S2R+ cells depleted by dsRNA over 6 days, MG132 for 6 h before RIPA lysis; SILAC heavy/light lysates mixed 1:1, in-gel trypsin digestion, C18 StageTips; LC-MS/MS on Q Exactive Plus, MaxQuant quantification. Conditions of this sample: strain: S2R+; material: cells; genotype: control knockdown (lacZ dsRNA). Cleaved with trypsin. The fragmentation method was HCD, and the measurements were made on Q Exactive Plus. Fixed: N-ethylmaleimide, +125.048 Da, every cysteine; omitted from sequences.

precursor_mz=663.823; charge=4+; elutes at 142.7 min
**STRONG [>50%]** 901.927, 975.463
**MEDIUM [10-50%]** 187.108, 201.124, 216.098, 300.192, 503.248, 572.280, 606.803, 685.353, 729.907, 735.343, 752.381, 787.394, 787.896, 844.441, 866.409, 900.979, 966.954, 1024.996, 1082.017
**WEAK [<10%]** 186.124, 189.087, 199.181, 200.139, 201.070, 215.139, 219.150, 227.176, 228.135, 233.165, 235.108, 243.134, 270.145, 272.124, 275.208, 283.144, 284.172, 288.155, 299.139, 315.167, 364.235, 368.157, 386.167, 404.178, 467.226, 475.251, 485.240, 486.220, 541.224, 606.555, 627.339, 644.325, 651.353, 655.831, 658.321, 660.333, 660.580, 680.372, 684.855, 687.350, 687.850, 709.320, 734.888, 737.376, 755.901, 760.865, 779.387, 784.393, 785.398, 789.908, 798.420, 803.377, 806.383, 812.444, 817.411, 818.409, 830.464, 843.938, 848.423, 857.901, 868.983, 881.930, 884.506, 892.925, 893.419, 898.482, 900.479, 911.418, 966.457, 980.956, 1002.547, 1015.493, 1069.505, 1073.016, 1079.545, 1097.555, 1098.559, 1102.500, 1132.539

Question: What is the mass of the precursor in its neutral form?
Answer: The neutral mass is 2651.263 Da, from (m/z − 1.00728) × 4.

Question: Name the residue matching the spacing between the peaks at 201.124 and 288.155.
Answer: Gap of 87.031 observed, consistent with residue mass 87.032 for serine (S).

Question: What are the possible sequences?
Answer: SLSTTNVFACSDRPTVIYSSNHK, probability 99%

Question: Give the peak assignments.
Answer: 189.087 is internal ST; 201.124 is b2; 216.098 is internal TN; 270.145 is b3-18; 284.172 is y2; 288.155 is b3; 315.167 is internal TNV; 404.178 is internal STTN; 572.280 is y5; 651.353 is y11^2; 685.353 is b7-18; 735.343 is y6; 752.381 is y13^2; 848.423 is y7; 857.901 is y14-17^2; 866.409 is y14^2; 892.925 is y15-18^2; 893.419 is y15-17^2; 901.927 is y15^2; 966.457 is y16-18^2; 966.954 is y16-17^2; 975.463 is y16^2; 1024.996 is y17^2; 1073.016 is y18-18^2; 1082.017 is y18^2; 1132.539 is y19^2

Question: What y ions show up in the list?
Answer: y2, y5, y6, y7, y11, y13, y14, y15, y16, y17, y18 and y19.

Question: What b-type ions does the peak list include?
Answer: b2 and b3.